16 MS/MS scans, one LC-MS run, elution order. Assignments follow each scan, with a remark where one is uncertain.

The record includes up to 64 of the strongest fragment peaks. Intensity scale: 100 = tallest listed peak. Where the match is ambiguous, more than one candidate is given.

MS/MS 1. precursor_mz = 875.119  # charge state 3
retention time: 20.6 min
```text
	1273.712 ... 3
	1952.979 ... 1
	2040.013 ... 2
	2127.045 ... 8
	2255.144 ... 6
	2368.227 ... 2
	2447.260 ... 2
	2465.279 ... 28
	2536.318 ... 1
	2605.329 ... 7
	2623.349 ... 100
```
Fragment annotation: 1273.712 is y11, 1952.979 is y17, 2040.013 is y18 +S, 2127.045 is y19 +S, 2255.144 is y20 +K, 2368.227 is y21 +L, 2465.279 is y22 +P, 2536.318 is y23 +A, 2447.260 is y22-H2O, 2623.349 is p
Leading candidate: SAPLKSSGQHQNDKGKNVRQRNSS, probability 0.90
Protein's organism: Homo sapiens

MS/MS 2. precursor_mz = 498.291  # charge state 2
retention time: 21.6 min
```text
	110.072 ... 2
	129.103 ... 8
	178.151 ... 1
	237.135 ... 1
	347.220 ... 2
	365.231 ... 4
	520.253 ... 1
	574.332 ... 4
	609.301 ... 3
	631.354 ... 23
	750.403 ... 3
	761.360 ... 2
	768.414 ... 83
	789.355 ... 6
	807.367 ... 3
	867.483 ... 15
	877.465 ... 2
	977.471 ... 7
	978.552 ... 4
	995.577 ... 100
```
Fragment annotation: 574.332 is y6, 631.354 is y7 +G, 768.414 is y8 +H, 867.483 is y9 +V, 365.231 is b3 +KVH, 750.403 is y8-H2O, 347.220 is b3-H2O, 995.577 is p, 237.135 is internal VH, 110.072 is imm. H
Leading candidate: KVHGSLARAG, probability 0.90
Protein's organism: Homo sapiens

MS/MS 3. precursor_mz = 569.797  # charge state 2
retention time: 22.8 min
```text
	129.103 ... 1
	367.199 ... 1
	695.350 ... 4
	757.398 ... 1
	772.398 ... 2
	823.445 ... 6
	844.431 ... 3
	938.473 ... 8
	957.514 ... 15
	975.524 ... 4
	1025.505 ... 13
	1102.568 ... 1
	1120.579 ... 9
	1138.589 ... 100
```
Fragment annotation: 367.199 is y3 +GKY, 695.350 is y6 +GRD, 823.445 is y7 +K, 938.473 is y8 +D, 1025.505 is y9 +S, 772.398 is b7, 957.514 is b9 +GK, 1138.589 is p
Leading candidate: LSDKGRDGKY, probability 0.99
Protein's organism: Homo sapiens

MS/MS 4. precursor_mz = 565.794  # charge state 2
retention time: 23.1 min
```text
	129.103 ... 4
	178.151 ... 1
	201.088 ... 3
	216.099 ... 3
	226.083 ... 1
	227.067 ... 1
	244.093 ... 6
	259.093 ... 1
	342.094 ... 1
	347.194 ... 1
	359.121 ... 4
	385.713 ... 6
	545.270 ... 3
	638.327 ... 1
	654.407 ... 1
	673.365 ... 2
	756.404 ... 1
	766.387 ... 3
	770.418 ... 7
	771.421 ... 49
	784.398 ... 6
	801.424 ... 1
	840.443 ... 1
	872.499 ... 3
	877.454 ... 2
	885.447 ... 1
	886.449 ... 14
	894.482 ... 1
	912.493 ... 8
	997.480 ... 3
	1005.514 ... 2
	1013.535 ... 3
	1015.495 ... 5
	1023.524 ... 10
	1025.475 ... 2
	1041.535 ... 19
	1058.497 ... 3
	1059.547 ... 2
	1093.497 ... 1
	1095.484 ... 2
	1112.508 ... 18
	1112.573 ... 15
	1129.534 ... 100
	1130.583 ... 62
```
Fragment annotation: 347.194 is y3 +KEA, 872.499 is y7, 259.093 is b2 +EE, 784.398 is b6, 912.493 is b7 +K, 1041.535 is b8 +E, 201.088 is y2-H2O, 638.327 is b5-H2O, 766.387 is b6-H2O, 894.482 is b7-H2O, 1023.524 is b8-H2O, 756.404 is a6, 1013.535 is a8, 1130.583 is p
Leading candidate: EELRQQKEA, probability 0.99
Protein's organism: Homo sapiens
Probable second peptide in the scan: NEDPKDRPSA [z=2] - 244.093 is b2, 359.121 is b3, 545.270 is y5, 673.365 is y6, 770.418 is y7, 885.447 is y8

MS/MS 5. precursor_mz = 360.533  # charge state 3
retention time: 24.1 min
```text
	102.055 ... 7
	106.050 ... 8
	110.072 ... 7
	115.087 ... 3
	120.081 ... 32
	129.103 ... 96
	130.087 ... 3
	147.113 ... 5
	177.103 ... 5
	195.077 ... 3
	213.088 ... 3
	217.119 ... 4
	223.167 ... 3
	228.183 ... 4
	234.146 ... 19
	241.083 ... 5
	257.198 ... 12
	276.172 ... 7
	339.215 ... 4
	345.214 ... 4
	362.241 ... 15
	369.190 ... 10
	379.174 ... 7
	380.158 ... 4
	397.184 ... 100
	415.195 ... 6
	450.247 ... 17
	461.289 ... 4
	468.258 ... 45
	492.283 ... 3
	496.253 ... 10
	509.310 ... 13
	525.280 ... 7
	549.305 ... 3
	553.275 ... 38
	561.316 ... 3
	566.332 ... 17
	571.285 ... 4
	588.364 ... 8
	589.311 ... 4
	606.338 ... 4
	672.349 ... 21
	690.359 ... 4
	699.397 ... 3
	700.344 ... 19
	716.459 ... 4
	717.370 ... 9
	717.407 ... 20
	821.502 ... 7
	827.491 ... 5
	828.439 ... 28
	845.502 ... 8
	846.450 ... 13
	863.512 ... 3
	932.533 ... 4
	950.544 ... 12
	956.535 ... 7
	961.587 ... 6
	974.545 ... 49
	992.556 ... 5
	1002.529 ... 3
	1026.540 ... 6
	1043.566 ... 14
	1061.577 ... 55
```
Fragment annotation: 106.050 is y1 +S, 234.146 is y2 +K, 362.241 is y3 +K, 509.310 is y4 +F, 566.332 is y5 +G, 821.502 is y7 +RV, 950.544 is y8 +E, 415.195 is b3 +EER, 571.285 is b5 +VG, 846.450 is b7 +FK, 974.545 is b8 +K, 217.119 is y2-NH3, 345.214 is y3-NH3, 492.283 is y4-NH3, 549.305 is y5-NH3, 932.533 is y8-H2O, 241.083 is b2-H2O, 397.184 is b3-H2O, 496.253 is b4-H2O, 553.275 is b5-H2O, 700.344 is b6-H2O, 828.439 is b7-H2O, 956.535 is b8-H2O, 102.055 is a1, 257.198 is internal KK, 276.172 is internal FK, 461.289 is internal GFKK, 120.081 is imm. F
Leading candidate: EERVGFKKS, probability 0.99
Protein's organism: Homo sapiens

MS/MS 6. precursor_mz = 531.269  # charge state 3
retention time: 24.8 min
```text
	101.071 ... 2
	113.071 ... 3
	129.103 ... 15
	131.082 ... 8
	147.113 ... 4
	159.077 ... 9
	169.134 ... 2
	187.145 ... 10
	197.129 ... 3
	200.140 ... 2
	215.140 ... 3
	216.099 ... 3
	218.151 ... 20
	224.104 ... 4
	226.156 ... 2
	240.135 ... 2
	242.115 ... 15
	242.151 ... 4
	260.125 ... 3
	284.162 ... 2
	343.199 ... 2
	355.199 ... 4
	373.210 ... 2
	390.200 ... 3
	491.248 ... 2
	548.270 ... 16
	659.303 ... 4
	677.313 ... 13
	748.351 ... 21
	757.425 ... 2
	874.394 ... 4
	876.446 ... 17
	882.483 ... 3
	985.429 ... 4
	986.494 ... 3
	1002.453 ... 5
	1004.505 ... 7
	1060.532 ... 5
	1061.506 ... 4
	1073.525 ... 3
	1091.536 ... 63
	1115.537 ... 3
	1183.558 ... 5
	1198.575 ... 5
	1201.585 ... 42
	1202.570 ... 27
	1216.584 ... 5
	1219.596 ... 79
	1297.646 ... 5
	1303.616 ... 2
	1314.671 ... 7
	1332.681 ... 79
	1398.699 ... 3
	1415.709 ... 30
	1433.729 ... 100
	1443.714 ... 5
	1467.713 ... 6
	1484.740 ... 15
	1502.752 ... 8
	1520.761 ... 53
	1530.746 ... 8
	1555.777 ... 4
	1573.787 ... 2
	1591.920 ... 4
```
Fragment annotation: 147.113 is y1 +K, 218.151 is y2 +A, 390.200 is y4 +GD, 491.248 is y5 +T, 548.270 is y6 +G, 677.313 is y7 +E, 748.351 is y8 +A, 876.446 is y9 +K, 1004.505 is y10 +Q, 1091.536 is y11 +S, 1219.596 is y12 +Q, 1332.681 is y13 +L, 1433.729 is y14 +T, 1520.761 is y15 +S, 159.077 is b2 +AS, 260.125 is b3 +T, 373.210 is b4 +L, 129.103 is y1-H2O, 200.140 is y2-H2O, 659.303 is y7-H2O, 986.494 is y10-H2O, 1073.525 is y11-H2O, 1201.585 is y12-H2O, 1202.570 is y12-NH3, 1314.671 is y13-H2O, 1415.709 is y14-H2O, 1502.752 is y15-H2O, 242.115 is b3-H2O, 355.199 is b4-H2O, 131.082 is a2, 187.145 is internal TL-CO, 197.129 is internal TL-H2O, 215.140 is internal TL, 216.099 is internal QS, 242.151 is internal LQ, 343.199 is internal TLQ, 101.071 is imm. Q
Leading candidate: ASTLQSQKAEGTGDAK, probability 0.99
Protein's organism: Homo sapiens

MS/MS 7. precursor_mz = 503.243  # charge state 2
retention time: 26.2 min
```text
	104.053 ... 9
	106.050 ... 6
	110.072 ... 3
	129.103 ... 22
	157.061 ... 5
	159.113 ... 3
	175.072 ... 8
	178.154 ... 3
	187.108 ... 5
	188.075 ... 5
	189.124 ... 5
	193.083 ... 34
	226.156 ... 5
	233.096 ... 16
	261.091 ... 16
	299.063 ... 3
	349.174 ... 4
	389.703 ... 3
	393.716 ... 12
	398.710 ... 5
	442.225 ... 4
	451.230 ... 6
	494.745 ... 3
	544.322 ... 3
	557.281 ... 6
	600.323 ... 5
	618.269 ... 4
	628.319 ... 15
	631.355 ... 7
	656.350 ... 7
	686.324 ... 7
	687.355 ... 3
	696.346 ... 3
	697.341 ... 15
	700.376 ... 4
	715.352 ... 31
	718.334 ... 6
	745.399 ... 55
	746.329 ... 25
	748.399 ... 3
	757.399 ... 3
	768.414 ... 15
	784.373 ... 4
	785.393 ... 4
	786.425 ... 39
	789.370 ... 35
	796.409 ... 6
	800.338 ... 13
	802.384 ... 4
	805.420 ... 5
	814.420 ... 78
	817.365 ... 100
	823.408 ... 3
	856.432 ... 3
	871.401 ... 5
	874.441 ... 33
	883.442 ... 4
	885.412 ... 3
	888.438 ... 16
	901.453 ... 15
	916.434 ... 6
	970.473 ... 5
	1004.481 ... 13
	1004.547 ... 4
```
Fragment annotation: 189.124 is y2 +VA, 544.322 is y5 +RQA, 631.355 is y6 +S, 745.399 is y7 +N, 874.441 is y8 +E, 261.091 is b2 +ME, 618.269 is b5 +NSR, 746.329 is b6 +Q, 817.365 is b7 +A, 916.434 is b8 +V, 856.432 is y8-H2O, 800.338 is b7-NH3, 233.096 is a2, 718.334 is a6, 789.370 is a7, 888.438 is a8, 104.053 is imm. M
Leading candidate: MENSRQAVA, probability 0.99
Protein's organism: Homo sapiens

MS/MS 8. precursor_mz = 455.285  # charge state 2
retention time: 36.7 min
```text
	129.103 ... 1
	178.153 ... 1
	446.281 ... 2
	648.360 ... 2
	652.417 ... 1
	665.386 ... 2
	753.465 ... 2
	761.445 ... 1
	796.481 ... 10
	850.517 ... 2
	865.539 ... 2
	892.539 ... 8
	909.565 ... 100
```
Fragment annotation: 652.417 is y6, 753.465 is y7 +T, 665.386 is b6, 648.360 is b6-NH3, 761.445 is b7-NH3, 446.281 is p-H2O^2+, 909.565 is p
Leading candidate: RTGPPRLL, probability 0.90
Protein's organism: Homo sapiens

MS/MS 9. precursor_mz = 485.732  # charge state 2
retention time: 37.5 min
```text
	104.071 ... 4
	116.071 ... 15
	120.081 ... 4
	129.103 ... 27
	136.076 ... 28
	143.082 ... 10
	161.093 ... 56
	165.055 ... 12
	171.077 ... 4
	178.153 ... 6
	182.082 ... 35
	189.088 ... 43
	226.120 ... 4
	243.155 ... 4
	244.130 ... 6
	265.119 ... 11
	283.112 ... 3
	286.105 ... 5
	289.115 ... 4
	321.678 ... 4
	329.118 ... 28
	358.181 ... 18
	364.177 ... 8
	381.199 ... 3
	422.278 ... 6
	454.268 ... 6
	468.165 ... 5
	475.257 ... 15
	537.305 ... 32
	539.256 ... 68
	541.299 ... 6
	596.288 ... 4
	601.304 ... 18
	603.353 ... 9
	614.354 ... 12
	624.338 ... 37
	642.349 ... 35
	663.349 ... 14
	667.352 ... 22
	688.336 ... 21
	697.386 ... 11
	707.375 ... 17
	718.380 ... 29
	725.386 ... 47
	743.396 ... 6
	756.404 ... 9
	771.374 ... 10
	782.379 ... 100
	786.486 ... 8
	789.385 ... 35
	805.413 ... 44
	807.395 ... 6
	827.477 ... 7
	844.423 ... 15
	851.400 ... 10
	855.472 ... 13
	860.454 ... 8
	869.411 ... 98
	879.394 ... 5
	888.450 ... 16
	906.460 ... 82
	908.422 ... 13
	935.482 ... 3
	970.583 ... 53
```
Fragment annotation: 182.082 is y1 +Y, 329.118 is y2 +M[Oxidation], 539.256 is y4 +PL, 667.352 is y5 +K, 782.379 is y6 +D, 869.411 is y7 +S, 189.088 is b2 +TS, 642.349 is b6, 321.678 is b6^2+, 789.385 is b7 +M[Oxidation], 265.119 is y2-CH4SO, 475.257 is y4-CH4SO, 603.353 is y5-CH4SO, 718.380 is y6-CH4SO, 805.413 is y7-CH4SO, 851.400 is y7-H2O, 171.077 is b2-H2O, 286.105 is b3-H2O, 624.338 is b6-H2O, 725.386 is b7-CH4SO, 771.374 is b7-H2O, 161.093 is a2, 614.354 is a6, 244.130 is internal DK, 358.181 is internal PLM[Oxidation], 454.268 is internal DKPL, 136.076 is imm. Y
Leading candidate: TSDKPLM[Oxidation]Y, probability 0.99
Protein's organism: Homo sapiens

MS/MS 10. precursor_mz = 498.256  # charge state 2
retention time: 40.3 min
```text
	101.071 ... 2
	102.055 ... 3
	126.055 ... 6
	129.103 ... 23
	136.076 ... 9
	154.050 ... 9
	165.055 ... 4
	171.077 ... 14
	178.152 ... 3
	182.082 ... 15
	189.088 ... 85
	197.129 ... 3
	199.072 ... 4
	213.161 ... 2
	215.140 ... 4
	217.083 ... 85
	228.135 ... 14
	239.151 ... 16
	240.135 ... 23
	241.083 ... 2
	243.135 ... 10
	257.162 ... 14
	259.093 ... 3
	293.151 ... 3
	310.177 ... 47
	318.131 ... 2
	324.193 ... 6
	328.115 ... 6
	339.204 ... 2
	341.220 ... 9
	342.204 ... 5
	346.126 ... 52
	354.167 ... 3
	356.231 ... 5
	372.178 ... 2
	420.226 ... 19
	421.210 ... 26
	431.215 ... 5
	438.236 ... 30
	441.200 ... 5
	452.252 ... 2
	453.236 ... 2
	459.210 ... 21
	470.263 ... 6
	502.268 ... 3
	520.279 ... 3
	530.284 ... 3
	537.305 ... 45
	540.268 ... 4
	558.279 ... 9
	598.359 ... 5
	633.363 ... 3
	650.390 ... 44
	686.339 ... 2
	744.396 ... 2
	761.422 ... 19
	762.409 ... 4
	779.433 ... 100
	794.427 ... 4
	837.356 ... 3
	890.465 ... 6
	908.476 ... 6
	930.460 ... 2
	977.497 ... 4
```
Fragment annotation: 182.082 is y1 +Y, 310.177 is y2 +K, 438.236 is y3 +Q, 537.305 is y4 +V, 650.390 is y5 +L, 779.433 is y6 +E, 908.476 is y7 +E, 217.083 is b2 +SE, 346.126 is b3 +E, 459.210 is b4 +L, 558.279 is b5 +V, 686.339 is b6 +Q, 293.151 is y2-NH3, 420.226 is y3-H2O, 421.210 is y3-NH3, 520.279 is y4-NH3, 633.363 is y5-NH3, 761.422 is y6-H2O, 762.409 is y6-NH3, 890.465 is y7-H2O, 199.072 is b2-H2O, 328.115 is b3-H2O, 441.200 is b4-H2O, 540.268 is b5-H2O, 189.088 is a2, 318.131 is a3, 431.215 is a4, 530.284 is a5, 213.161 is internal LV, 215.140 is internal EL-CO, 228.135 is internal VQ, 241.083 is internal EE-H2O, 243.135 is internal EL, 257.162 is internal QK, 259.093 is internal EE, 324.193 is internal ELV-H2O, 341.220 is internal LVQ, 342.204 is internal ELV, 354.167 is internal EEL-H2O, 356.231 is internal VQK, 372.178 is internal EEL, 470.263 is internal ELVQ, 101.071 is imm. Q, 102.055 is imm. E, 136.076 is imm. Y
Leading candidate: SEELVQKY, probability 0.99
Protein's organism: Homo sapiens

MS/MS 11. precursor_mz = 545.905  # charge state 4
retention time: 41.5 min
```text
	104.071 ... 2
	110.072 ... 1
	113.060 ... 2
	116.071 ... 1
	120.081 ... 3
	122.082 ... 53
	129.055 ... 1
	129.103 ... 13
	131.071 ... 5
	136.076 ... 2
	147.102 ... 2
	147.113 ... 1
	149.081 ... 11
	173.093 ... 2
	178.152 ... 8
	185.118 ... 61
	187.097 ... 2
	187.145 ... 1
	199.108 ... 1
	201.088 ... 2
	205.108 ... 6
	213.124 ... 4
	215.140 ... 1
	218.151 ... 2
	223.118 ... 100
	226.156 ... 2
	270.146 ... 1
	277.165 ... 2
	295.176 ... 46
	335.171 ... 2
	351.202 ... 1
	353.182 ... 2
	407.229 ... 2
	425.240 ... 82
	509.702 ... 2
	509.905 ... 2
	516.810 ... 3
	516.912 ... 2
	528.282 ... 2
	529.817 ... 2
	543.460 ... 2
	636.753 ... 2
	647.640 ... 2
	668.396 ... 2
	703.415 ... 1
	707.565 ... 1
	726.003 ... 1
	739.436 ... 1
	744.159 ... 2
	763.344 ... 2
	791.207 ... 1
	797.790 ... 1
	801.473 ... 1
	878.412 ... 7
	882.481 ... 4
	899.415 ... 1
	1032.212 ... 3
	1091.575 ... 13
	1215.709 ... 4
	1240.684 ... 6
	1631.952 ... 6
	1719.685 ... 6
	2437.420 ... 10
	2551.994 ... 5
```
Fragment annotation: no ion series assigned
Leading candidate: unknown

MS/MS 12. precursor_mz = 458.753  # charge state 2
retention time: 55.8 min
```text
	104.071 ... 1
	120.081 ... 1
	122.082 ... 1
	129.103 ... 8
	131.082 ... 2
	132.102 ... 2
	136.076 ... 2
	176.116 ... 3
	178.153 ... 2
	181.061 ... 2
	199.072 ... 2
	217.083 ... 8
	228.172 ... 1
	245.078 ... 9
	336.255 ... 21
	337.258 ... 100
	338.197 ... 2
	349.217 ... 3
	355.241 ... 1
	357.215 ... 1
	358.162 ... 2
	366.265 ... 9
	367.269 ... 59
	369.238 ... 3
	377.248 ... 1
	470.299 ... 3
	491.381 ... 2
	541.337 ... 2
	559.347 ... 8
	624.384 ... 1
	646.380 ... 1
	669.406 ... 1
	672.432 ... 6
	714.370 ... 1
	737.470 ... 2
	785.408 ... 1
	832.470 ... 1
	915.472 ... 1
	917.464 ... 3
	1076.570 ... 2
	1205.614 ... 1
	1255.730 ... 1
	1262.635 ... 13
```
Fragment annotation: 132.102 is y1 +L, 559.347 is y5, 672.432 is y6 +L, 245.078 is b2 +DE, 358.162 is b3 +L, 714.370 is b6 +VKE, 785.408 is b7 +A, 541.337 is y5-H2O, 217.083 is a2
Leading candidate: DELVKEAL, probability 0.75

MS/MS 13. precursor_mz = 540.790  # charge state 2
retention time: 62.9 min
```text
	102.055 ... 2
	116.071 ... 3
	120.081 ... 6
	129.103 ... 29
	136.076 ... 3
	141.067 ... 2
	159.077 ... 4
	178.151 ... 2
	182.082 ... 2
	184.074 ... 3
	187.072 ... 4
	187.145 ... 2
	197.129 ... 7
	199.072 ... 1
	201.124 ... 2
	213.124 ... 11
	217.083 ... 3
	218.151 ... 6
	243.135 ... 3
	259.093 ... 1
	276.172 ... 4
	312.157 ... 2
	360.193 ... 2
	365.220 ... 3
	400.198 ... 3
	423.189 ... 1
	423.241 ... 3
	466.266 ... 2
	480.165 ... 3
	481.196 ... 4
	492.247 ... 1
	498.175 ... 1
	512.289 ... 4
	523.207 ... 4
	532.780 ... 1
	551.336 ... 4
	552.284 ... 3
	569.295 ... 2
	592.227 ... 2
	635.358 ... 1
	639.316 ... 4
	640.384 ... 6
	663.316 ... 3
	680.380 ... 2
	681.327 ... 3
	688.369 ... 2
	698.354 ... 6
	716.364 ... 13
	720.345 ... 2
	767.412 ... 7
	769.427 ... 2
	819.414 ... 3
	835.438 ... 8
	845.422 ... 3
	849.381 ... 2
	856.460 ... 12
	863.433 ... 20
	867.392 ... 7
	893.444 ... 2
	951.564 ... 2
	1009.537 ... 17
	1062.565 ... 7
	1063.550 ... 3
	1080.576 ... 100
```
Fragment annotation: 218.151 is y2 +KA, 365.220 is y3 +F, 512.289 is y4 +F, 640.384 is y5 +K, 769.427 is y6 +E, 856.460 is y7 +S, 312.157 is b3 +[Gln->pyro-Glu]-QLS, 569.295 is b5 +EK, 716.364 is b6 +F, 863.433 is b7 +F, 201.124 is y2-NH3, 423.189 is b4-H2O, 698.354 is b6-H2O, 845.422 is b7-H2O, 197.129 is a2, 688.369 is a6, 835.438 is a7, 1080.576 is p, 423.241 is internal KFF, 492.247 is internal SEKF, 551.336 is internal KFFK, 552.284 is internal EKFF, 102.055 is imm. E, 120.081 is imm. F
Leading candidate: [Gln->pyro-Glu]-QLSEKFFKA, probability 0.99
Protein's organism: Homo sapiens
Probable second peptide in the scan: GEEEFKFPP [z=2] - 116.071 is y1, 187.072 is b2, 213.124 is y2, 360.193 is y3, 592.227 is b5, 635.358 is y5, 867.392 is b7, 893.444 is y7

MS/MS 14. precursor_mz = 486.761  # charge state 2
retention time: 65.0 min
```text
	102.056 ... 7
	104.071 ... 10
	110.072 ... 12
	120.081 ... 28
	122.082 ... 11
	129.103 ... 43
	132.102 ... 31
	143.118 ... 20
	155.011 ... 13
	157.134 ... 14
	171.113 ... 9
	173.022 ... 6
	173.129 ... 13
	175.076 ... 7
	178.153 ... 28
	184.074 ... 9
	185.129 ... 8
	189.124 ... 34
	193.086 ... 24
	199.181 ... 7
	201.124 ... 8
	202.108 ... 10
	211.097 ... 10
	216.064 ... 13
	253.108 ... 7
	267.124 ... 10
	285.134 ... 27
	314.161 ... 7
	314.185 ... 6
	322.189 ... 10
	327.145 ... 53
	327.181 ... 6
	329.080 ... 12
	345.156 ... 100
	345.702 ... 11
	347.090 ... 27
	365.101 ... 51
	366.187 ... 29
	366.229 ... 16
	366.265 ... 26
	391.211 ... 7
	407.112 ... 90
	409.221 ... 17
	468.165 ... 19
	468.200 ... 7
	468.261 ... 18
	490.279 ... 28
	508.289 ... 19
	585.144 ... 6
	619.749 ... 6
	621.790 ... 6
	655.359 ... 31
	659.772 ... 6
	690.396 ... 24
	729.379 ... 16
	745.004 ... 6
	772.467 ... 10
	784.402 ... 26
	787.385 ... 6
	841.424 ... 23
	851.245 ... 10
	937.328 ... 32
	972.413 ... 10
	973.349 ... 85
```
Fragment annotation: 132.102 is y1 +L, 189.124 is y2 +G, 185.129 is b2 +AL, 322.189 is b3 +H, 409.221 is b4 +S, 508.289 is b5 +V, 655.359 is b6 +F, 784.402 is b7 +E, 841.424 is b8 +G, 171.113 is y2-H2O, 391.211 is b4-H2O, 490.279 is b5-H2O, 157.134 is a2, 102.056 is imm. E, 110.072 is imm. H, 120.081 is imm. F
Leading candidate: ALHSVFEGL, probability 0.99
Protein's organism: Homo sapiens

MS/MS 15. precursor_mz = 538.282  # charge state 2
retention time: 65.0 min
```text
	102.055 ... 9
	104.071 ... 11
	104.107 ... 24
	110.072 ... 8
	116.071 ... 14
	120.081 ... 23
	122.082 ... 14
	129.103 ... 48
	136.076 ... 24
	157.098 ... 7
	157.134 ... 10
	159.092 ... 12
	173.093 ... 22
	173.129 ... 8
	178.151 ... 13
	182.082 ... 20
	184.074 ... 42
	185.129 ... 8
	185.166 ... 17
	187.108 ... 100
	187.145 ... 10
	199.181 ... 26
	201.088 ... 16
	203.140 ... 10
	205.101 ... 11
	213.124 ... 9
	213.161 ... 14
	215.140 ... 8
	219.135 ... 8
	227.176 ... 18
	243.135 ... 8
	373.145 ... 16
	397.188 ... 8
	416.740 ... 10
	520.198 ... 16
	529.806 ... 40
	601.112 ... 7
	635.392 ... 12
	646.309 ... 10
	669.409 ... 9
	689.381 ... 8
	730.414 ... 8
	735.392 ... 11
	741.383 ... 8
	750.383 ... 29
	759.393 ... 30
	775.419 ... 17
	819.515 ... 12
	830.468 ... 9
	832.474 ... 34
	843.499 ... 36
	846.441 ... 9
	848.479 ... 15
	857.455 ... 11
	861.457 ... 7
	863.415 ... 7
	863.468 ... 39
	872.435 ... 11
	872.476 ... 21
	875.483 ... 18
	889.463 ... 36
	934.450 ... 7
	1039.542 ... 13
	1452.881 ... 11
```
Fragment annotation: 187.108 is y2 +PA, 875.483 is y7, 201.088 is b2 +AE, 775.419 is b6, 889.463 is b7 +N, 872.435 is b7-NH3, 173.093 is a2, 102.055 is imm. E, 120.081 is imm. F, 159.092 is imm. W
Leading candidate: AEWKFLNPA, probability 0.50

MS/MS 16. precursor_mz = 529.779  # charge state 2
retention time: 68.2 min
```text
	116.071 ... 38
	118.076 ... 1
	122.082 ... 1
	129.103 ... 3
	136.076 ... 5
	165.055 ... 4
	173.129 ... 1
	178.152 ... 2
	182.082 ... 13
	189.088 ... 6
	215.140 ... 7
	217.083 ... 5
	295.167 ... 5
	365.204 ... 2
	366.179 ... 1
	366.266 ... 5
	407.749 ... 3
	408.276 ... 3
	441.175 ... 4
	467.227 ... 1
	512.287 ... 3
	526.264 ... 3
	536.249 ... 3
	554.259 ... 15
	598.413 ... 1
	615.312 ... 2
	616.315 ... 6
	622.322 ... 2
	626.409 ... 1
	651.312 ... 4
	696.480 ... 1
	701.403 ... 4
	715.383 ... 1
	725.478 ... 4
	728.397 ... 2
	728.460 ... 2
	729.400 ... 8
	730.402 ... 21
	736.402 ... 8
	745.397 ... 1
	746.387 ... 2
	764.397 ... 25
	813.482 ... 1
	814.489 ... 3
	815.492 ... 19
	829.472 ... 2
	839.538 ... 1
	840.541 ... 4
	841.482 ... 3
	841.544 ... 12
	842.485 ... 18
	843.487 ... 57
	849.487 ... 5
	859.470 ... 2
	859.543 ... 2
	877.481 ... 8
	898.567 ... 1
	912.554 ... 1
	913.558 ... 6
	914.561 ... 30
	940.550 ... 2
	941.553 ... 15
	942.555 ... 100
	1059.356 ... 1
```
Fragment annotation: 182.082 is y1 +Y, 295.167 is y2 +L, 189.088 is b2 +ST, 441.175 is b4 +DH, 554.259 is b5 +I, 651.312 is b6 +P, 764.397 is b7 +I, 877.481 is b8 +L, 536.249 is b5-H2O, 746.387 is b7-H2O, 859.470 is b8-H2O, 526.264 is a5, 736.402 is a7, 849.487 is a8, 136.076 is imm. Y
Leading candidate: STDHIPILY, probability 0.90
Probable second peptide in the scan: SELERLIVP [z=2] - 116.071 is y1, 215.140 is y2, 217.083 is b2, 615.312 is b5, 728.397 is b6, 839.538 is y7, 841.482 is b7, 940.550 is b8

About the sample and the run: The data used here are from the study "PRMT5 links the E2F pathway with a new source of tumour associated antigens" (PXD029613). Organism: Homo sapiens. Experimental condition: strain: HCT116; material: colon cancer cells. Prep note: protease digestion skipped. These spectra were measured on Orbitrap Fusion Lumos.